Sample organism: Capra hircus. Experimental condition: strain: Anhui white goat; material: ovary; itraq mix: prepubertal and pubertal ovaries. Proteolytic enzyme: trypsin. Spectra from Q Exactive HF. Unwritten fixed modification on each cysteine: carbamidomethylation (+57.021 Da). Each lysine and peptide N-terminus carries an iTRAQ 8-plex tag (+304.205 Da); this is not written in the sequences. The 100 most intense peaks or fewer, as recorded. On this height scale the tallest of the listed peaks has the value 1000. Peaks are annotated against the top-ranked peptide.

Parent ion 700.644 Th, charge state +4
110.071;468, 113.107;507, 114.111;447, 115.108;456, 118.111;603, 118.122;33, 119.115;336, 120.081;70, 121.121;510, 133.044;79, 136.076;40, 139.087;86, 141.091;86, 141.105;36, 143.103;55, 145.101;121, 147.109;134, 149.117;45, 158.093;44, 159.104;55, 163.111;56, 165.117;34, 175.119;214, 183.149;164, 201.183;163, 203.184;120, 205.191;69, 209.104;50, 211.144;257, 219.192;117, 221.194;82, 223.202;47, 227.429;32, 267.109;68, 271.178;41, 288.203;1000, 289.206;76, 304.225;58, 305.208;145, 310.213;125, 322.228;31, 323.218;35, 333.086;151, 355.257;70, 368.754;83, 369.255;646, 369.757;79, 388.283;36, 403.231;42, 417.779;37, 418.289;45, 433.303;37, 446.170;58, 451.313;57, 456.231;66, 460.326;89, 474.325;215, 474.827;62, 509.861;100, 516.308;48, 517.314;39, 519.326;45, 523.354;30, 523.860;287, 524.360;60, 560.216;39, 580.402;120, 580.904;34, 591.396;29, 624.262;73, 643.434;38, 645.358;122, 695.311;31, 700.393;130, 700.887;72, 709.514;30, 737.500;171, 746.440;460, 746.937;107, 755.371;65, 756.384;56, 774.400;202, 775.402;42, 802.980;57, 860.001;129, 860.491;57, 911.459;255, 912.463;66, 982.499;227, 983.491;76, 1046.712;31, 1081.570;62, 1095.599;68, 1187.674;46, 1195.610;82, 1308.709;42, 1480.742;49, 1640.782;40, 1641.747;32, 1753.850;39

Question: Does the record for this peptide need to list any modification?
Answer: No, nothing to report.

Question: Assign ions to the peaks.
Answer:
110.071	immonium H
113.107	tag reporter
114.111	tag reporter
115.108	tag reporter
118.111	tag reporter
118.122	tag reporter
119.115	tag reporter
121.121	tag reporter
133.044	immonium C(cam)
158.093	y1-NH3
175.119	y1
183.149	int(PL-CO)
209.104	int(AH)
211.144	int(PL)
267.109	int(HE)
271.178	y2-NH3
288.203	y2
289.206	y2 M+1
310.213	int(PLV)
333.086	int(CGD)
369.255	b1++
369.757	b1++ M+1
403.231	y3
417.779	b2++
446.170	int(LCGD)
456.231	y7++
474.325	b3++
474.827	b3++ M+1
516.308	y4
523.860	b4++
524.360	b4++ M+1
580.402	b5++
580.904	b5++ M+1
645.358	y5
709.514	a1
737.500	b1
746.440	b8++
746.937	b8++ M+1
756.384	y6-H2O
774.400	y6
775.402	y6 M+1
802.980	b9++
860.001	b10++
911.459	y7
912.463	y7 M+1
982.499	y8
1046.712	b4
1081.570	y9
1195.610	y10
1308.709	y11
1480.742	y13
1640.782	y14
1753.850	y15

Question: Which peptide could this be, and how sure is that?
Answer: KPLVLCGDLNVAHEEIDLR
Estimated confidence: 99%
Alternatives: n/a

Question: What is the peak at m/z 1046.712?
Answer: At m/z 1046.712 the ion is b4, which denotes the first 4 residues (KPLV), charge 1+.

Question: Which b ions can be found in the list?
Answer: b1, b2, b3, b4, b5, b8, b9 and b10.

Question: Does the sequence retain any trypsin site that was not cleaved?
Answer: Missed sites: 0.